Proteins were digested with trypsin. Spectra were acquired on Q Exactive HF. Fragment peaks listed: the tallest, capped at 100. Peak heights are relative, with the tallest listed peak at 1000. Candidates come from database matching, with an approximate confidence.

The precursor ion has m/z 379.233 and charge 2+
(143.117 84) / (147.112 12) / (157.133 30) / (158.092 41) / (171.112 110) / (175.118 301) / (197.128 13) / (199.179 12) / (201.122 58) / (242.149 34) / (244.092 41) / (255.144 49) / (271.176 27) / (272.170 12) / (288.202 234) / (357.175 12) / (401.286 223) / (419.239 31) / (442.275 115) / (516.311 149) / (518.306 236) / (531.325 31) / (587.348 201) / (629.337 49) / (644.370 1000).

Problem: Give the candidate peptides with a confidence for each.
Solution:
#1 IGADLLR (almost certain)

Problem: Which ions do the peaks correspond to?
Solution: y1+ = 175.118, y2+ = 288.202, y3+ = 401.286, y4+ = 516.311, y5+ = 587.348, y6+ = 644.370, b2+ = 171.112, b3+ = 242.149, b4+ = 357.175, y1-NH3+ = 158.092, y2-NH3+ = 271.176, a2+ = 143.117, int. GAD = 244.092

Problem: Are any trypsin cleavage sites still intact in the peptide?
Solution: No missed cleavages.

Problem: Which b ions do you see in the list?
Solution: b2, b3 and b4.

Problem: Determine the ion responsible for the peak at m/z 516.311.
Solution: m/z 516.311 = y4+; the last 4 residues (DLLR), charge 1+.

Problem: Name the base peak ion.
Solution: That's y6+ at m/z 644.370, in other words the last 6 residues (GADLLR), charge 1+.